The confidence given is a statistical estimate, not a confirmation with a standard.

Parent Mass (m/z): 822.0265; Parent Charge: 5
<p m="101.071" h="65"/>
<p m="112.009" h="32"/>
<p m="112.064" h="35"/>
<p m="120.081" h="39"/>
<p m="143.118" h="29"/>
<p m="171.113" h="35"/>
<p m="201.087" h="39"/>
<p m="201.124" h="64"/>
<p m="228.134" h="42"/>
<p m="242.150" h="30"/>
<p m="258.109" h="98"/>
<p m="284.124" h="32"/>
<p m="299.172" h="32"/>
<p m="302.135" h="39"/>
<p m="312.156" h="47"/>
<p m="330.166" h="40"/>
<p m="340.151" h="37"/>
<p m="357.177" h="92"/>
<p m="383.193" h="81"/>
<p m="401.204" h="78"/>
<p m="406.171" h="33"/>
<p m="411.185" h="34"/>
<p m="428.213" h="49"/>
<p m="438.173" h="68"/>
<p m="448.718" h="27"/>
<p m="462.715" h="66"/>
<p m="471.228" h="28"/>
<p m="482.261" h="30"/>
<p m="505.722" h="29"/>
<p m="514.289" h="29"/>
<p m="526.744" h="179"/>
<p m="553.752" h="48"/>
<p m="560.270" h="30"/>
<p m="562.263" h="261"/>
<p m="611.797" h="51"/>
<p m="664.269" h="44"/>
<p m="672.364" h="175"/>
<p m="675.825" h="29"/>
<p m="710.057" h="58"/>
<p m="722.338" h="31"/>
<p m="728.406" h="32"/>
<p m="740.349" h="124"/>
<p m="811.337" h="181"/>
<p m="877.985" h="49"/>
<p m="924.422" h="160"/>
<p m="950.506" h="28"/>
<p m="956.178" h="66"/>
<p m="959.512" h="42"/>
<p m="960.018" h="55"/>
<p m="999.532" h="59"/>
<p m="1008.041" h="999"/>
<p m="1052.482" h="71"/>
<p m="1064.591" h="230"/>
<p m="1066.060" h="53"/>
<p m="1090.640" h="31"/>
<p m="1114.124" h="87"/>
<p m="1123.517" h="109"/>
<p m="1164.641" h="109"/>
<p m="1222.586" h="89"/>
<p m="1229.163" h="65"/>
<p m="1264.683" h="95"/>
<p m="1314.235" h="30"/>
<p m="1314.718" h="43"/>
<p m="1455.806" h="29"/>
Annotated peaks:
1090.640  y9
1455.806  y12
728.406  y12(2+)
877.985  y15(2+)
959.512  y16(2+)
1008.041  y17(2+)
672.364  y17(3+)
1064.591  y18(2+)
710.057  y18(3+)
1114.124  y19(2+)
1164.641  y20(2+)
1229.163  y21(2+)
1264.683  y22(2+)
438.173  b4
664.269  b6
811.337  b7
406.171  b7(2+)
924.422  b8
462.715  b8(2+)
1052.482  b9
526.744  b9(2+)
1123.517  b10
562.263  b10(2+)
1222.586  b11
611.797  b11(2+)
675.825  b12(2+)
740.349  b13(2+)
950.506  y16-H2O(2+)
999.532  y17-NH3(2+)
553.752  b10-NH3(2+)
143.118  internal AV-CO
171.113  internal AV
201.087  internal AE
201.124  internal TV
228.134  internal VQ
242.150  internal IQ
258.109  internal QE
284.124  internal AET-H2O
299.172  internal QAV
302.135  internal AET
312.156  internal ETV-H2O
330.166  internal ETV
357.177  internal VQE
401.204  internal VAET
428.213  internal AVQE
560.270  internal PYIAD
101.071  imm. Q
120.081  imm. F
960.018  y16(2+) iso1
Proposed sequence: NGHEPEFIQAVQEVAETVIPYIADHDIYNGKNILLR, probability 0.99
PTMs: none
Cleavages seen: 19 of 35
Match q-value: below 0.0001
Neutral mass: 4105.096 Da
Residues the ladder does not order: N1-E4, P5-E6, I22-D24, H25-I27, Y28-R36

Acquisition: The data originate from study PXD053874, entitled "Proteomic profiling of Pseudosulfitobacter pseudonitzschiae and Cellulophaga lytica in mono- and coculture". Species listed for the study: Cellulophaga lytica and Pseudosulfitobacter pseudonitzschiae. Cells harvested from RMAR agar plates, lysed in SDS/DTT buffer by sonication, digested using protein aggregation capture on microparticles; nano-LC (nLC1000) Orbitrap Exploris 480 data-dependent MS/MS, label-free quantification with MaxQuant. Sample details: material: cells from agar colonies; medium: RMAR agar (1.2% agar). The digesting enzyme was trypsin. Spectra from Orbitrap Exploris 480, fragmentation method HCD.